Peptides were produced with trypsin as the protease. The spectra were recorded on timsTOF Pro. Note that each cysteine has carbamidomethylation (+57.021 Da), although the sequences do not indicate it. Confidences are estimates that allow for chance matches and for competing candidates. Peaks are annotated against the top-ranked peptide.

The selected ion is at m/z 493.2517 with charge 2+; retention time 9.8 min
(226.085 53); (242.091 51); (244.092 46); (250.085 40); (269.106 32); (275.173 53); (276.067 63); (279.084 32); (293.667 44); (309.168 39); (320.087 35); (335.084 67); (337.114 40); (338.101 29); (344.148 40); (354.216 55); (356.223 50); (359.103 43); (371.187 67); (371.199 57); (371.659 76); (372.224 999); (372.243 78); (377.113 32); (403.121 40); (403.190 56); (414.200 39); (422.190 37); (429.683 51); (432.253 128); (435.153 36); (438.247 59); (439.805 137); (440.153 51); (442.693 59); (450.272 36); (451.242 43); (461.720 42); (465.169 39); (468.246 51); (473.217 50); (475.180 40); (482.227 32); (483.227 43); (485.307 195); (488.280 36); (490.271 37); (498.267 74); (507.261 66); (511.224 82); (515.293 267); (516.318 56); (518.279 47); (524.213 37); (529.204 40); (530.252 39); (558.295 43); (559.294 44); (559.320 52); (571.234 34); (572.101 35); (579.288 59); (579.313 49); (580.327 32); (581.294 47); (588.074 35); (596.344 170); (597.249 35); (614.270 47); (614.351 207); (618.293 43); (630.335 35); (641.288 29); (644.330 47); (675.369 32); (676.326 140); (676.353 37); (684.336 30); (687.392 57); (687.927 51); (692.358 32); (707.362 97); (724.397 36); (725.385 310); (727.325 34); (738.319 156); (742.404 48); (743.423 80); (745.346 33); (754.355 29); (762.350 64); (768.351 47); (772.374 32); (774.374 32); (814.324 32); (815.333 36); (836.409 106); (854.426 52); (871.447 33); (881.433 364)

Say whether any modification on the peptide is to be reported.
No.

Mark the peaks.
275.173 y3 +GAK
372.224 y4 +P
485.307 y5 +L
614.351 y6 +E
742.404 y7 +Q
871.447 y8 +E
244.092 b2 +NE
614.270 b5 +QEL
768.351 b7 +PG
596.344 y6-H2O
724.397 y7-H2O
725.385 y7-NH3
854.426 y8-NH3
226.085 b2-H2O
597.249 b5-NH3
468.246 internal QELP

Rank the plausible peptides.
NEQELPGAK - 0.99

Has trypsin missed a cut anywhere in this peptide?
No site was missed.

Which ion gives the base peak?
mz=372.224; ion=y4; description=the last 4 residues (PGAK), charge 1+

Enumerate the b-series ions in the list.
b2, b5 and b7.